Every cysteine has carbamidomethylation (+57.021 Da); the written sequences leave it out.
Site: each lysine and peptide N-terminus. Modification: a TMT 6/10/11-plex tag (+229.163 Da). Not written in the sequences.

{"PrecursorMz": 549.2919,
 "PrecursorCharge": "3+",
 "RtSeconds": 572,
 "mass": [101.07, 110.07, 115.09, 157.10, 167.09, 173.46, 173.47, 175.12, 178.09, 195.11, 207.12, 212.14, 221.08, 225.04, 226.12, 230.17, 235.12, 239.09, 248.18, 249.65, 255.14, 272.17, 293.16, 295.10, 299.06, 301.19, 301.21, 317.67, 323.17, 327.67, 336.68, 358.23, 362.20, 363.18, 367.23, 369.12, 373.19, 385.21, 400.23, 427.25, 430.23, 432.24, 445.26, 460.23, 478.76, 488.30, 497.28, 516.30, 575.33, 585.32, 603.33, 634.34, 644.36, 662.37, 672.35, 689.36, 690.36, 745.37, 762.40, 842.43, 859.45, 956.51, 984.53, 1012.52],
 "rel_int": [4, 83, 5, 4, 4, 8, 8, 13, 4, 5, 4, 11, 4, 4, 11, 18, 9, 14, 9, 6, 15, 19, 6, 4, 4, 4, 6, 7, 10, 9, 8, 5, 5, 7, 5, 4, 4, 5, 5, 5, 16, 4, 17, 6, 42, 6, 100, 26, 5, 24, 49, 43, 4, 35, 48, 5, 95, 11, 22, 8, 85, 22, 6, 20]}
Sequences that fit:
1. AGSASSPPQHPQPR (0.99)
Modifications: only the fixed ones
Elemental formula: C67[13C]4H113N22[15N]O22
Precursor error: +0.2 ppm
Bonds covered: 13 of 13
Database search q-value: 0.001
Organism: Chaetomium thermophilum
Order not shown by the fragments: none
Explained peaks: immonium Q = 101.07, immonium H = 110.07, y(1) = 175.12, int. PP = 195.11, int. HP-CO = 207.12, int. PQ = 226.12, tag ion = 230.17, int. HP = 235.12, y(2)-NH3 = 255.14, y(2) = 272.17, b(1) = 301.21, y(5)++ = 317.67, int. PPQ = 323.17, b(2) = 358.23, int. PQH = 363.18, y(6)-NH3++ = 373.19, y(3) = 400.23, b(3)-H2O = 427.25, y(7)++ = 430.23, b(3) = 445.26, int. PPQH = 460.23, y(8)++ = 478.76, a(4) = 488.30, y(4) = 497.28, b(4) = 516.30, a(5) = 575.33, b(5)-H2O = 585.32, b(5) = 603.33, y(5) = 634.34, a(6) = 662.37, b(6)-H2O = 672.35, b(6) = 690.36, y(6)-NH3 = 745.37, y(6) = 762.40, y(7)-NH3 = 842.43, y(7) = 859.45, y(8) = 956.51, a(9) = 984.53, b(9) = 1012.52

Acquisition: The origin of the sample is Thermochaetoides thermophila. The sample: strain: CGMCC 3.17990; material: mycelium; medium: CCM medium; time: 3 days growth; temperature: 30, 50 and 55 °C mixed in one TMT set; fraction: 4. enzyme=trypsin. Fragmentation was carried out by HCD, with Q Exactive Plus as the instrument.